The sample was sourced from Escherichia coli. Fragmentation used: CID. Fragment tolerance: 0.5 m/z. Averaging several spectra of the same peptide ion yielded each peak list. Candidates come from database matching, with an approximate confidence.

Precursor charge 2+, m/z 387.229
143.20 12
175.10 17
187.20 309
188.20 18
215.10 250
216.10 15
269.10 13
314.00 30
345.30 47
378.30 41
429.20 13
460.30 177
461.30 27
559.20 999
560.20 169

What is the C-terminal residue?
R = arginine.

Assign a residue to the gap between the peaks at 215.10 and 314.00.
The difference is 98.90, which corresponds to valine (V), residue mass 99.07.

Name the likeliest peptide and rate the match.
- TLVDGIR (98%)

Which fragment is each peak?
{"y5": 559.20, "a2": 187.20, "b2": 215.10, "y4": 460.30, "y5 isotope": 560.20, "y3": 345.30, "precursor-H2O²⁺": 378.30, "b3": 314.00, "y4 isotope": 461.30, "y1": 175.10, "b4": 429.20}

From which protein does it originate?
Protein UshA (ushA, P07024), residues 61 to 67.